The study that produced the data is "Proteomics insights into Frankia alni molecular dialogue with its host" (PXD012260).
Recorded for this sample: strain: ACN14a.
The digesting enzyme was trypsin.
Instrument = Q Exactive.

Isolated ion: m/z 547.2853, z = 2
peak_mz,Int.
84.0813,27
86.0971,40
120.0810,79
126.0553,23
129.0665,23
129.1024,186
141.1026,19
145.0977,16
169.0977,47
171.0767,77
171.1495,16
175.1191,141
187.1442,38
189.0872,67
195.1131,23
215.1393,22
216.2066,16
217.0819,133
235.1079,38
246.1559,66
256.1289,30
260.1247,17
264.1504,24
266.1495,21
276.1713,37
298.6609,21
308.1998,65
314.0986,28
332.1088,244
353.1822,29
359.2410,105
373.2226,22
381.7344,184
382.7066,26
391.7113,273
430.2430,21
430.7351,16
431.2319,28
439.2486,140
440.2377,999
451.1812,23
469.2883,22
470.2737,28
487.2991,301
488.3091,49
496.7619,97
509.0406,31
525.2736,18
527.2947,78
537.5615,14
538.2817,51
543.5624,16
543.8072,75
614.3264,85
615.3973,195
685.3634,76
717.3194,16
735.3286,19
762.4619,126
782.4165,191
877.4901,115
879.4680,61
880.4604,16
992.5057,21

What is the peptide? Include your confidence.
1. TDDFKQLAR (0.99)

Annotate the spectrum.
84.0813 = imm(K-NH3), 86.0971 = imm(L/I), 120.0810 = imm(F), 175.1191 = y1, 189.0872 = a2, 217.0819 = b2, 246.1559 = y2, 276.1713 = int FK, 308.1998 = y5²⁺, 314.0986 = b3-H2O, 332.1088 = b3, 359.2410 = y3, 373.2226 = y6-NH3²⁺, 381.7344 = y6²⁺, 430.2430 = y7-H2O²⁺, 430.7351 = y7-NH3²⁺, 439.2486 = y7²⁺, 469.2883 = y4-H2O, 470.2737 = y4-NH3, 487.2991 = y4, 496.7619 = y8²⁺, 538.2817 = precursor-H2O²⁺, 615.3973 = y5, 717.3194 = b6-H2O, 735.3286 = b6, 762.4619 = y6, 877.4901 = y7

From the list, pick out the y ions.
y1, y2, y3, y4, y5, y6, y7 and y8.

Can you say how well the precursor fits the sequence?
The mass error is -0.3 ppm, as the calculated m/z is 547.2855.

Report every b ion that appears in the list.
b2, b3 and b6.